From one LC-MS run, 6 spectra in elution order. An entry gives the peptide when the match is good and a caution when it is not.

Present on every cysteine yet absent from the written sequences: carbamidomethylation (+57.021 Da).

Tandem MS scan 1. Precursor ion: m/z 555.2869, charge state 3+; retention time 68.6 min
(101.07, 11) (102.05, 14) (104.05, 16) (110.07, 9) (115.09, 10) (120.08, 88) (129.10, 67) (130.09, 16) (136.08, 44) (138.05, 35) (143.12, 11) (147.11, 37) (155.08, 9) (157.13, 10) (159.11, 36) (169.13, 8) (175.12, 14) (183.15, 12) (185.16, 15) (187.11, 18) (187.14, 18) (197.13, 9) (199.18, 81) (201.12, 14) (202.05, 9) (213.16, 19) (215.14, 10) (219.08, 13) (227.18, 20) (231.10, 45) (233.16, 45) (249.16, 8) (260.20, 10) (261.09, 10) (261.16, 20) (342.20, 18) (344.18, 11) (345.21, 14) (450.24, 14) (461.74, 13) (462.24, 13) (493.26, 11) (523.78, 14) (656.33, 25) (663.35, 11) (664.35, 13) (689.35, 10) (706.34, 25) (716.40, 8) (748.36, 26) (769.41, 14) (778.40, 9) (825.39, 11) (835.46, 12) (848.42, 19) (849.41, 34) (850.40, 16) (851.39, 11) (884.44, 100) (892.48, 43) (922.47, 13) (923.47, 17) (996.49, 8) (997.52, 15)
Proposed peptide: AAFKTDNPIEEMGIK (90%)
Ion assignments:
(101.07, 11)[unknown] (102.05, 14)[immonium E] (104.05, 16)[immonium M] (110.07, 9)[unknown] (115.09, 10)[a2+] (120.08, 88)[immonium F] (129.10, 67)[y1-H2O+] (130.09, 16)[y1-NH3+] (136.08, 44)[unknown] (138.05, 35)[unknown] (143.12, 11)[unknown] (147.11, 37)[y1+] (155.08, 9)[unknown] (157.13, 10)[unknown] (159.11, 36)[y3++] (169.13, 8)[unknown] (175.12, 14)[unknown] (183.15, 12)[unknown] (185.16, 15)[unknown] (187.11, 18)[unknown] (187.14, 18)[unknown] (197.13, 9)[unknown] (199.18, 81)[unknown] (201.12, 14)[unknown] (202.05, 9)[unknown] (213.16, 19)[unknown] (215.14, 10)[unknown] (219.08, 13)[unknown] (227.18, 20)[unknown] (231.10, 45)[unknown] (233.16, 45)[unknown] (249.16, 8)[unknown] (260.20, 10)[y2+] (261.09, 10)[unknown] (261.16, 20)[unknown] (342.20, 18)[unknown] (344.18, 11)[unknown] (345.21, 14)[unknown] (450.24, 14)[unknown] (461.74, 13)[unknown] (462.24, 13)[unknown] (493.26, 11)[unknown] (523.78, 14)[unknown] (656.33, 25)[unknown] (663.35, 11)[unknown] (664.35, 13)[unknown] (689.35, 10)[unknown] (706.34, 25)[y6+] (716.40, 8)[unknown] (748.36, 26)[b7+] (769.41, 14)[unknown] (778.40, 9)[unknown] (825.39, 11)[unknown] (835.46, 12)[unknown] (848.42, 19)[unknown] (849.41, 34)[unknown] (850.40, 16)[unknown] (851.39, 11)[unknown] (884.44, 100)[unknown] (892.48, 43)[unknown] (922.47, 13)[unknown] (923.47, 17)[unknown] (996.49, 8)[unknown] (997.52, 15)[unknown]

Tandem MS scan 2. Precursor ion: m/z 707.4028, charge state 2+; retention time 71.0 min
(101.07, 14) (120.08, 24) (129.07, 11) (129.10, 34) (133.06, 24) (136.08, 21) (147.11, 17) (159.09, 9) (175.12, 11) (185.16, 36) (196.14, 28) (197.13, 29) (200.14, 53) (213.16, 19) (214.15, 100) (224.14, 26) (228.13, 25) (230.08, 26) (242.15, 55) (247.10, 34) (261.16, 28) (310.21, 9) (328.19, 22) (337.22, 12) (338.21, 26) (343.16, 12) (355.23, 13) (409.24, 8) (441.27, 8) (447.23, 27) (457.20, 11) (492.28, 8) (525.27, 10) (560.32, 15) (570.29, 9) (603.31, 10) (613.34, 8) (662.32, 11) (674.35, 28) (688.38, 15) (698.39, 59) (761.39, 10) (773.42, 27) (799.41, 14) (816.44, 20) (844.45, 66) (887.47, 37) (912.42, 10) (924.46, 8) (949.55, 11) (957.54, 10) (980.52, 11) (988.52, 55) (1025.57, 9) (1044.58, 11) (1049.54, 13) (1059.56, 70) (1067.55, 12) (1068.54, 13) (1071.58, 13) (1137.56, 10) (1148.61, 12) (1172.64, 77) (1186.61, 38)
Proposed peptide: QIIATAQQLWNK (90%)
Ion assignments:
(101.07, 14)[a1+] (120.08, 24)[unknown] (129.07, 11)[unknown] (129.10, 34)[y1-H2O+] (133.06, 24)[unknown] (136.08, 21)[unknown] (147.11, 17)[y1+] (159.09, 9)[immonium W] (175.12, 11)[unknown] (185.16, 36)[unknown] (196.14, 28)[unknown] (197.13, 29)[unknown] (200.14, 53)[unknown] (213.16, 19)[unknown] (214.15, 100)[a2+] (224.14, 26)[b2-H2O+] (228.13, 25)[unknown] (230.08, 26)[unknown] (242.15, 55)[b2+] (247.10, 34)[unknown] (261.16, 28)[y2+] (310.21, 9)[unknown] (328.19, 22)[unknown] (337.22, 12)[b3-H2O+] (338.21, 26)[b3-NH3+] (343.16, 12)[unknown] (355.23, 13)[b3+] (409.24, 8)[b4-NH3+] (441.27, 8)[unknown] (447.23, 27)[y3+] (457.20, 11)[unknown] (492.28, 8)[unknown] (525.27, 10)[unknown] (560.32, 15)[y4+] (570.29, 9)[unknown] (603.31, 10)[unknown] (613.34, 8)[unknown] (662.32, 11)[unknown] (674.35, 28)[unknown] (688.38, 15)[y5+] (698.39, 59)[parent-H2O++] (761.39, 10)[unknown] (773.42, 27)[unknown] (799.41, 14)[y6-NH3+] (816.44, 20)[y6+] (844.45, 66)[unknown] (887.47, 37)[y7+] (912.42, 10)[unknown] (924.46, 8)[unknown] (949.55, 11)[b9-H2O+] (957.54, 10)[unknown] (980.52, 11)[unknown] (988.52, 55)[y8+] (1025.57, 9)[unknown] (1044.58, 11)[unknown] (1049.54, 13)[unknown] (1059.56, 70)[y9+] (1067.55, 12)[unknown] (1068.54, 13)[unknown] (1071.58, 13)[unknown] (1137.56, 10)[unknown] (1148.61, 12)[unknown] (1172.64, 77)[y10+] (1186.61, 38)[unknown]
Probable second peptide in the scan: VLDLIAHM(ox)ASVNN/2 at m/z 706.86, with y1+ at 133.06, b2+ at 213.16, y2+ at 247.10, b3+ at 328.19, b4+ at 441.27, b9+ at 980.52, b10+ at 1067.55

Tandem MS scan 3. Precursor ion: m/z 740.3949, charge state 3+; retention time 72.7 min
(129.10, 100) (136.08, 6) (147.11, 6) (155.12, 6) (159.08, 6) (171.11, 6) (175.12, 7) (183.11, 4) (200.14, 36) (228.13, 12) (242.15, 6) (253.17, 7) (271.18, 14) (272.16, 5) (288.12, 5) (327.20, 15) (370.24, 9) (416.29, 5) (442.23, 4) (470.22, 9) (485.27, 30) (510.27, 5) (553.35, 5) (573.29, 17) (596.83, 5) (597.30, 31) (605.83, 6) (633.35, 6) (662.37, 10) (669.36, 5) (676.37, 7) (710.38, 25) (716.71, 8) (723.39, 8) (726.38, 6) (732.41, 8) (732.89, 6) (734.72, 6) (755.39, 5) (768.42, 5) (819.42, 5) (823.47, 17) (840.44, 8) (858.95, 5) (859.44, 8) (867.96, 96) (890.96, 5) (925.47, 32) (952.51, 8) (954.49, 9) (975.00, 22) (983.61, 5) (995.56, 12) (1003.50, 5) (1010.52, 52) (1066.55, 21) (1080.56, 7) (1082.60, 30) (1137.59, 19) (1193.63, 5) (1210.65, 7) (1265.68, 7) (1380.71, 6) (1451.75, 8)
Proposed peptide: AKAVDPSVADKANELISTYAR (99%)
Ion assignments:
(129.10, 100)[unknown] (136.08, 6)[immonium Y] (147.11, 6)[unknown] (155.12, 6)[unknown] (159.08, 6)[unknown] (171.11, 6)[internal AV] (175.12, 7)[y1+] (183.11, 4)[b2-NH3+] (200.14, 36)[b2+] (228.13, 12)[unknown] (242.15, 6)[unknown] (253.17, 7)[b3-H2O+] (271.18, 14)[b3+] (272.16, 5)[unknown] (288.12, 5)[unknown] (327.20, 15)[unknown] (370.24, 9)[b4+] (416.29, 5)[unknown] (442.23, 4)[unknown] (470.22, 9)[internal PSVAD] (485.27, 30)[b5+] (510.27, 5)[y4+] (553.35, 5)[unknown] (573.29, 17)[unknown] (596.83, 5)[unknown] (597.30, 31)[y5+] (605.83, 6)[unknown] (633.35, 6)[y11++] (662.37, 10)[unknown] (669.36, 5)[b7+] (676.37, 7)[unknown] (710.38, 25)[y6+] (716.71, 8)[y20+++] (723.39, 8)[unknown] (726.38, 6)[y13++] (732.41, 8)[unknown] (732.89, 6)[unknown] (734.72, 6)[parent-NH3+++] (755.39, 5)[unknown] (768.42, 5)[b8+] (819.42, 5)[y15++] (823.47, 17)[y7+] (840.44, 8)[unknown] (858.95, 5)[y16-H2O++] (859.44, 8)[y16-NH3++] (867.96, 96)[y16++] (890.96, 5)[unknown] (925.47, 32)[y17++] (952.51, 8)[y8+] (954.49, 9)[b10+] (975.00, 22)[y18++] (983.61, 5)[unknown] (995.56, 12)[unknown] (1003.50, 5)[unknown] (1010.52, 52)[y19++] (1066.55, 21)[y9+] (1080.56, 7)[unknown] (1082.60, 30)[unknown] (1137.59, 19)[y10+] (1193.63, 5)[unknown] (1210.65, 7)[unknown] (1265.68, 7)[y11+] (1380.71, 6)[y12+] (1451.75, 8)[y13+]

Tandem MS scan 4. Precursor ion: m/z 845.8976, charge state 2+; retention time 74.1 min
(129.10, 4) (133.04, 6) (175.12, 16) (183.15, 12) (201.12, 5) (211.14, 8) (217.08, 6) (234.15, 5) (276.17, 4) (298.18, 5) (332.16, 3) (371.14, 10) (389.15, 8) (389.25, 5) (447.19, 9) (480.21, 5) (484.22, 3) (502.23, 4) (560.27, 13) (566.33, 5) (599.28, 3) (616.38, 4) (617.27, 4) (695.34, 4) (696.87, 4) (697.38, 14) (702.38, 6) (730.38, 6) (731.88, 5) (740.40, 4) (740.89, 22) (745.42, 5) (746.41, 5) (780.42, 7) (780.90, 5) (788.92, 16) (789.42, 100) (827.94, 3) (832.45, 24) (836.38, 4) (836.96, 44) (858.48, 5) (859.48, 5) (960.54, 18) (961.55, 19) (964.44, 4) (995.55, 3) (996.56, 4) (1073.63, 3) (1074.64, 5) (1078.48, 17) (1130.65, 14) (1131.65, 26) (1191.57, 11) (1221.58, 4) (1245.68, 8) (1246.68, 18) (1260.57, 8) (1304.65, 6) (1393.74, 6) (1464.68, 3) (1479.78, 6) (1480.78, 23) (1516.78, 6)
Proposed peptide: SELTPYSVEYPYKD (60%)
Ion assignments:
(129.10, 4)[unknown] (133.04, 6)[unknown] (175.12, 16)[unknown] (183.15, 12)[unknown] (201.12, 5)[unknown] (211.14, 8)[unknown] (217.08, 6)[b2+] (234.15, 5)[unknown] (276.17, 4)[unknown] (298.18, 5)[unknown] (332.16, 3)[unknown] (371.14, 10)[unknown] (389.15, 8)[unknown] (389.25, 5)[unknown] (447.19, 9)[unknown] (480.21, 5)[unknown] (484.22, 3)[unknown] (502.23, 4)[unknown] (560.27, 13)[unknown] (566.33, 5)[unknown] (599.28, 3)[unknown] (616.38, 4)[unknown] (617.27, 4)[unknown] (695.34, 4)[unknown] (696.87, 4)[unknown] (697.38, 14)[unknown] (702.38, 6)[unknown] (730.38, 6)[unknown] (731.88, 5)[unknown] (740.40, 4)[unknown] (740.89, 22)[unknown] (745.42, 5)[unknown] (746.41, 5)[unknown] (780.42, 7)[unknown] (780.90, 5)[unknown] (788.92, 16)[unknown] (789.42, 100)[unknown] (827.94, 3)[unknown] (832.45, 24)[unknown] (836.38, 4)[unknown] (836.96, 44)[unknown] (858.48, 5)[unknown] (859.48, 5)[unknown] (960.54, 18)[unknown] (961.55, 19)[unknown] (964.44, 4)[unknown] (995.55, 3)[unknown] (996.56, 4)[unknown] (1073.63, 3)[unknown] (1074.64, 5)[unknown] (1078.48, 17)[unknown] (1130.65, 14)[unknown] (1131.65, 26)[unknown] (1191.57, 11)[unknown] (1221.58, 4)[unknown] (1245.68, 8)[unknown] (1246.68, 18)[unknown] (1260.57, 8)[y10+] (1304.65, 6)[unknown] (1393.74, 6)[unknown] (1464.68, 3)[unknown] (1479.78, 6)[unknown] (1480.78, 23)[unknown] (1516.78, 6)[unknown]
Probable second peptide in the scan: LPSFDGLKSENIITR/2 at m/z 845.46, with y1+ at 175.12, b2+ at 211.14, y2+ at 276.17, b3+ at 298.18, y3+ at 389.25, b5+ at 560.27, y5+ at 616.38, b7+ at 730.38, y6+ at 745.42, y7+ at 832.45, b8+ at 858.48, y8+ at 960.54, y9+ at 1073.63, y10+ at 1130.65, y11+ at 1245.68, y13+ at 1479.78

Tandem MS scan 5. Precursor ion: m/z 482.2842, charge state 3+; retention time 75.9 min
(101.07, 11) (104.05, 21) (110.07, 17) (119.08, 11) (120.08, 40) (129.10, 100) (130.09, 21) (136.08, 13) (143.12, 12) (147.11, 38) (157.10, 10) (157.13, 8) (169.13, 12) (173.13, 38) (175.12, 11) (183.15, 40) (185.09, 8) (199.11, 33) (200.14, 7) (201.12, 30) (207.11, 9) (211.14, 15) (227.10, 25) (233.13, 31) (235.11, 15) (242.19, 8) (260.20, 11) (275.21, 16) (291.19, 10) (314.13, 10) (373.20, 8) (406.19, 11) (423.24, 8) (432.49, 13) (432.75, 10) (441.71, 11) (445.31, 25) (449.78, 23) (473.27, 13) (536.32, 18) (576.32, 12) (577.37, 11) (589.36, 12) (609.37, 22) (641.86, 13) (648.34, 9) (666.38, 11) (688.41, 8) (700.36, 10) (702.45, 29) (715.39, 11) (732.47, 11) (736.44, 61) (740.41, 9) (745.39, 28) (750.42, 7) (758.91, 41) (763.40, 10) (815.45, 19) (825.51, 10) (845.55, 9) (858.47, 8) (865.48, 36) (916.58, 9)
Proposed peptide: LERPLMQGLFIK (99%)
Ion assignments:
(101.07, 11)[immonium Q] (104.05, 21)[immonium M] (110.07, 17)[unknown] (119.08, 11)[unknown] (120.08, 40)[immonium F] (129.10, 100)[y1-H2O+] (130.09, 21)[y1-NH3+] (136.08, 13)[unknown] (143.12, 12)[unknown] (147.11, 38)[y1+] (157.10, 10)[unknown] (157.13, 8)[unknown] (169.13, 12)[unknown] (173.13, 38)[unknown] (175.12, 11)[unknown] (183.15, 40)[unknown] (185.09, 8)[unknown] (199.11, 33)[unknown] (200.14, 7)[unknown] (201.12, 30)[unknown] (207.11, 9)[unknown] (211.14, 15)[unknown] (227.10, 25)[unknown] (233.13, 31)[unknown] (235.11, 15)[unknown] (242.19, 8)[y2-H2O+] (260.20, 11)[y2+] (275.21, 16)[unknown] (291.19, 10)[unknown] (314.13, 10)[unknown] (373.20, 8)[unknown] (406.19, 11)[unknown] (423.24, 8)[unknown] (432.49, 13)[unknown] (432.75, 10)[unknown] (441.71, 11)[unknown] (445.31, 25)[unknown] (449.78, 23)[unknown] (473.27, 13)[unknown] (536.32, 18)[unknown] (576.32, 12)[unknown] (577.37, 11)[y5+] (589.36, 12)[unknown] (609.37, 22)[b5+] (641.86, 13)[unknown] (648.34, 9)[unknown] (666.38, 11)[y11++] (688.41, 8)[y6-NH3+] (700.36, 10)[unknown] (702.45, 29)[unknown] (715.39, 11)[unknown] (732.47, 11)[unknown] (736.44, 61)[unknown] (740.41, 9)[b6+] (745.39, 28)[unknown] (750.42, 7)[unknown] (758.91, 41)[unknown] (763.40, 10)[unknown] (815.45, 19)[unknown] (825.51, 10)[unknown] (845.55, 9)[unknown] (858.47, 8)[unknown] (865.48, 36)[unknown] (916.58, 9)[unknown]

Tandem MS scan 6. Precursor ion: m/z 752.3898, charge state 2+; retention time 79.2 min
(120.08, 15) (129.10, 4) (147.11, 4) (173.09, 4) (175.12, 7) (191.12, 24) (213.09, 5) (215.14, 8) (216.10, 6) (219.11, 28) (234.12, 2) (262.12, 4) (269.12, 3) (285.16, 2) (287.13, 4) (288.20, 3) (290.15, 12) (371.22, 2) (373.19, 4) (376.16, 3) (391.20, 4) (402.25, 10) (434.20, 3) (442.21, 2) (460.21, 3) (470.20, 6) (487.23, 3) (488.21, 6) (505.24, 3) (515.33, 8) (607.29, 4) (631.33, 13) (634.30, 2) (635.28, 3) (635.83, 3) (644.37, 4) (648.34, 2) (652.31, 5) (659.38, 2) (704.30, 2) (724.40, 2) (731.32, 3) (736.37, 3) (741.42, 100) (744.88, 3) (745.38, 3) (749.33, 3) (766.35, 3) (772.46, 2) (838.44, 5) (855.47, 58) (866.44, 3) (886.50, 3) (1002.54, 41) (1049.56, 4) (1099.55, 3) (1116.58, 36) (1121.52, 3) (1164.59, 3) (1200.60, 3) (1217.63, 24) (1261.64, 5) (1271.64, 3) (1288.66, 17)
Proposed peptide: ELPDYNLQALAEK (90%)
Ion assignments:
(120.08, 15)[unknown] (129.10, 4)[y1-H2O+] (147.11, 4)[y1+] (173.09, 4)[unknown] (175.12, 7)[unknown] (191.12, 24)[unknown] (213.09, 5)[unknown] (215.14, 8)[a2+] (216.10, 6)[unknown] (219.11, 28)[unknown] (234.12, 2)[unknown] (262.12, 4)[unknown] (269.12, 3)[unknown] (285.16, 2)[unknown] (287.13, 4)[unknown] (288.20, 3)[unknown] (290.15, 12)[unknown] (371.22, 2)[unknown] (373.19, 4)[unknown] (376.16, 3)[unknown] (391.20, 4)[unknown] (402.25, 10)[unknown] (434.20, 3)[unknown] (442.21, 2)[unknown] (460.21, 3)[unknown] (470.20, 6)[unknown] (487.23, 3)[unknown] (488.21, 6)[unknown] (505.24, 3)[unknown] (515.33, 8)[unknown] (607.29, 4)[unknown] (631.33, 13)[y11++] (634.30, 2)[unknown] (635.28, 3)[unknown] (635.83, 3)[unknown] (644.37, 4)[unknown] (648.34, 2)[unknown] (652.31, 5)[unknown] (659.38, 2)[y6+] (704.30, 2)[unknown] (724.40, 2)[unknown] (731.32, 3)[unknown] (736.37, 3)[unknown] (741.42, 100)[unknown] (744.88, 3)[unknown] (745.38, 3)[unknown] (749.33, 3)[unknown] (766.35, 3)[unknown] (772.46, 2)[y7+] (838.44, 5)[unknown] (855.47, 58)[unknown] (866.44, 3)[unknown] (886.50, 3)[y8+] (1002.54, 41)[unknown] (1049.56, 4)[y9+] (1099.55, 3)[unknown] (1116.58, 36)[unknown] (1121.52, 3)[unknown] (1164.59, 3)[y10+] (1200.60, 3)[unknown] (1217.63, 24)[unknown] (1261.64, 5)[y11+] (1271.64, 3)[unknown] (1288.66, 17)[unknown]

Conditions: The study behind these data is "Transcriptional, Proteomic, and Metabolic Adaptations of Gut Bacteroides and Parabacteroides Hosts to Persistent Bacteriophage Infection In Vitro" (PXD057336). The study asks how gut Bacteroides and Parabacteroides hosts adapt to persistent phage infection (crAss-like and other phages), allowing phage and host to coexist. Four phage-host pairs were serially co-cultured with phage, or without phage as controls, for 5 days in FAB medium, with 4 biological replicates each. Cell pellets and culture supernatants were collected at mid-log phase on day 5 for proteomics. Cleavage enzyme: trypsin. The peptide ions were fragmented by HCD; the mass spectrometer was Orbitrap Exploris 480.